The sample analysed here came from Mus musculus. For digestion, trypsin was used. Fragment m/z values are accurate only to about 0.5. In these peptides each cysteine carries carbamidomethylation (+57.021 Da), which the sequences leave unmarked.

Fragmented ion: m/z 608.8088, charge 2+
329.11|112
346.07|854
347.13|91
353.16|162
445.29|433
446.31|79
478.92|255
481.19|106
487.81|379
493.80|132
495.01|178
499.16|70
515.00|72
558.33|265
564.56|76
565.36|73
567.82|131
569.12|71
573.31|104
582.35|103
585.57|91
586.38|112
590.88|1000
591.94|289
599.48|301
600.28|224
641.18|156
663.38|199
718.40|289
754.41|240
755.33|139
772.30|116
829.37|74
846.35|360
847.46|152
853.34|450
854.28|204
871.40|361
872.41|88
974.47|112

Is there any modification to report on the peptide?
Nope.

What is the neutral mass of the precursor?
The m/z less the proton mass (1.00728), all multiplied by 2, is 1215.603 Da.

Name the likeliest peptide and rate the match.
EIQQCLVGNR [99%]

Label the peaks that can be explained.
329.11 y3-NH3, 346.07 y3, 353.16 b3-H2O, 445.29 y4, 446.31 y4 isotope, 481.19 b4-H2O, 487.81 y8++, 499.16 b4, 558.33 y5, 599.48 precursor-H2O++, 641.18 b5-H2O, 718.40 y6, 754.41 b6-H2O, 772.30 b6, 829.37 y7-NH3, 846.35 y7, 847.46 y7 isotope, 853.34 b7-H2O, 854.28 b7-H2O isotope, 871.40 b7, 872.41 b7 isotope, 974.47 y8

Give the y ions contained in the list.
y3, y4, y5, y6, y7 and y8.

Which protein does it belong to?
Sorting nexin-25 (Snx25, Q3ZT31), residues 358 to 367.

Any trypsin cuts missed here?
None were missed.